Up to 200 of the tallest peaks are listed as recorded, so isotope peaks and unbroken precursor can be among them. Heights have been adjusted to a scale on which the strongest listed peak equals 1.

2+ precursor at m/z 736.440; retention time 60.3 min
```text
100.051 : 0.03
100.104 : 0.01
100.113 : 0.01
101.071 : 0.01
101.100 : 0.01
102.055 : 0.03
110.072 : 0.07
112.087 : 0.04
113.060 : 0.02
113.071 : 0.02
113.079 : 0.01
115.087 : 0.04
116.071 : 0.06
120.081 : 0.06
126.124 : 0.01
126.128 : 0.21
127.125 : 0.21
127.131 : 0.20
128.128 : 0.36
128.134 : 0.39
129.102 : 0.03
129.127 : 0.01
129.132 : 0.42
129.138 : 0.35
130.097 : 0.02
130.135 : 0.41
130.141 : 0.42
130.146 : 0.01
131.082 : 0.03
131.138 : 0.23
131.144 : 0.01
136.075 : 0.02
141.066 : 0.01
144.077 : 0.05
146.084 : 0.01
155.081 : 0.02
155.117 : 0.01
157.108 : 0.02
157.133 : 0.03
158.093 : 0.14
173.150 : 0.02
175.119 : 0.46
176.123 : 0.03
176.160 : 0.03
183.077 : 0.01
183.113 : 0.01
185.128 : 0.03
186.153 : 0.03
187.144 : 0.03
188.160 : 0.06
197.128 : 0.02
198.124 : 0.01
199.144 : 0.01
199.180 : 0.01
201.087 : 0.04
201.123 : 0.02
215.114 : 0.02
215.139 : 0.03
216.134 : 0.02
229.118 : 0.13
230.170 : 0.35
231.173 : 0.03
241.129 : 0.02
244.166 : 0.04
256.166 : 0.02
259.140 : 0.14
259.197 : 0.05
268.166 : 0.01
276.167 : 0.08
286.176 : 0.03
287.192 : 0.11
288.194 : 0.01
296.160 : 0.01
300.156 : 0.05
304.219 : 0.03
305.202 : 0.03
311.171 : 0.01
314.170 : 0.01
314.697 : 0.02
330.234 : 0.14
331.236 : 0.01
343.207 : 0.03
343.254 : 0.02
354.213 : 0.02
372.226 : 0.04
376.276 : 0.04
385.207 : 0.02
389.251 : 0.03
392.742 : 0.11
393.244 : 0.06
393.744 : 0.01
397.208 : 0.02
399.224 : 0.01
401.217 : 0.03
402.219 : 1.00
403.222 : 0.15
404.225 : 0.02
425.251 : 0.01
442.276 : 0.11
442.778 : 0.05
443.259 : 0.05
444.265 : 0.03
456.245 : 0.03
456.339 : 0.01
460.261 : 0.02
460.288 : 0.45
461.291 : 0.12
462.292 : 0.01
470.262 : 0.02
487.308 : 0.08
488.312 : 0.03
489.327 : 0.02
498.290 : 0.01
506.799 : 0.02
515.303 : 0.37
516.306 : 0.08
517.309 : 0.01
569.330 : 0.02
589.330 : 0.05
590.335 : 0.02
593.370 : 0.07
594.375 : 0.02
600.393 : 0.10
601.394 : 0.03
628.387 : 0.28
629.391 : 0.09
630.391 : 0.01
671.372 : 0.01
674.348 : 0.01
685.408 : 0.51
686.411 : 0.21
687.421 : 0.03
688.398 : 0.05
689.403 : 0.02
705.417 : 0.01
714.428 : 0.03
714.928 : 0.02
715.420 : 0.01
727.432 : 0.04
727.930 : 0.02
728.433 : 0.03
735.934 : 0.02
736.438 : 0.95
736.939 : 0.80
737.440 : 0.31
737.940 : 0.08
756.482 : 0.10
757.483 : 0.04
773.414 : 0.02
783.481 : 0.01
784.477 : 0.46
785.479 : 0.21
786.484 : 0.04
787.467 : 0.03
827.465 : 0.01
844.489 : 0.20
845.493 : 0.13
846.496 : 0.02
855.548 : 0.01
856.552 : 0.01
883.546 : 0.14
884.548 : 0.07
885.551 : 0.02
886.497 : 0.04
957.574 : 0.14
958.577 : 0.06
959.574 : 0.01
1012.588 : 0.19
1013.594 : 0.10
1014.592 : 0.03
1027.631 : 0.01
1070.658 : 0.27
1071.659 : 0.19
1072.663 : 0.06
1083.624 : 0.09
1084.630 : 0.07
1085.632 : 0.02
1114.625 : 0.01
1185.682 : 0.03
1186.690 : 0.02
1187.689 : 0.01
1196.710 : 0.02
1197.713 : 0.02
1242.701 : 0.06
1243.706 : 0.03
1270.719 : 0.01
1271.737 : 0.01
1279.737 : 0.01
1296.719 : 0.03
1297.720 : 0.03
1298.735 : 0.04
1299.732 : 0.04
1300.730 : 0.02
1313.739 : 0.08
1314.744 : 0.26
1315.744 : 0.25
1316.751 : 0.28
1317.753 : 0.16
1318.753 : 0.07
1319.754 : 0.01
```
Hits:
  [TMT6plex]-GDLIGVVEALTR	high
Modifications: a TMT 6/10/11-plex tag on the N-terminus | Elemental formula: C62[13C]4H115N16[15N]O20 | Monoisotopic mass: 1470.8609 Da | Explained intensity: 81% | Cleavages seen: 11 of 11 | Species: Mus musculus | Precursor neutral mass: 1470.865 Da | Residues whose order the peaks leave open: none
Ions assigned: 102.06 (immonium E) | 112.09 (immonium R-17) | 126.12 (reporter ion) | 126.13 (reporter ion) | 127.13 (reporter ion) | 127.13 (reporter ion) | 128.13 (reporter ion) | 128.13 (reporter ion) | 129.13 (reporter ion) | 129.13 (reporter ion) | 129.14 (reporter ion) | 130.14 (reporter ion) | 130.14 (reporter ion) | 130.15 (reporter ion) | 131.14 (reporter ion) | 131.14 (reporter ion) | 157.11 (y1-18) | 157.13 (AL-28 internal) | 158.09 (y1-17) | 175.12 (y1) | 176.12 (y1 isotope) | 183.08 (EA-18 internal) | 185.13 (AL internal) | 187.14 (LT-28 internal) | 197.13 (LT-18 internal) | 199.14 (VV internal) | 201.09 (EA internal) | 201.12 (DL-28 internal) | 215.14 (LT internal) | 229.12 (DL internal) | 230.17 (cleaved tag) | 231.17 (cleaved tag isotope) | 256.17 (GVV internal) | 259.14 (y2-17) | 259.20 (a1) | 268.17 (ALT-18 internal) | 276.17 (y2) | 286.18 (ALT internal) | 287.19 (b1) | 288.19 (b1 isotope) | 296.16 (EAL-18 internal) | 300.16 (VEA internal) | 314.17 (EAL internal) | 372.23 (y3-17) | 385.21 (GVVE internal) | 389.25 (y3) | 399.22 (DLIG internal) | 402.22 (b2) | 403.22 (b2 isotope) | 404.23 (b2 2nd isotope) | 442.28 (y4-18) | 443.26 (y4-17) | 444.27 (y4-17 isotope) | 460.29 (y4) | 461.29 (y4 isotope) | 462.29 (y4 2nd isotope) | 487.31 (a3) | 488.31 (a3 isotope) | 515.30 (b3) | 516.31 (b3 isotope) | 517.31 (b3 2nd isotope) | 589.33 (y5) | 590.34 (y5 isotope) | 600.39 (a4) | 601.39 (a4 isotope) | 628.39 (b4) | 629.39 (b4 isotope) | 630.39 (b4 2nd isotope) | 671.37 (y6-17) | 685.41 (b5) | 686.41 (b5 isotope) | 688.40 (y6) | 689.40 (y6 isotope) | 727.43 (precursor-18^2+) | 727.93 (precursor-18^2+ isotope) | 728.43 (precursor-18^2+ 2nd isotope) | 736.44 (precursor^2+) | 736.94 (precursor^2+ isotope) | 737.44 (precursor^2+ 2nd isotope) | 737.94 (precursor^2+ 3rd isotope) | 756.48 (a6) | 757.48 (a6 isotope) | 784.48 (b6) | 785.48 (b6 isotope) | 786.48 (b6 2nd isotope) | 787.47 (y7) | 827.47 (y8-17) | 844.49 (y8) | 845.49 (y8 isotope) | 846.50 (y8 2nd isotope) | 855.55 (a7) | 856.55 (a7 isotope) | 883.55 (b7) | 884.55 (b7 isotope) | 885.55 (b7 2nd isotope) | 957.57 (y9) | 958.58 (y9 isotope) | 959.57 (y9 2nd isotope) | 1012.59 (b8) | 1013.59 (b8 isotope) | 1014.59 (b8 2nd isotope) | 1070.66 (y10) | 1071.66 (y10 isotope) | 1072.66 (y10 2nd isotope) | 1083.62 (b9) | 1084.63 (b9 isotope) | 1085.63 (b9 2nd isotope) | 1185.68 (y11) | 1186.69 (y11 isotope) | 1187.69 (y11 2nd isotope) | 1196.71 (b10) | 1197.71 (b10 isotope) | 1279.74 (b11-18)

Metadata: The material is from Mus musculus. Cleaved with trypsin. Instrument = Q Exactive; fragmentation = HCD.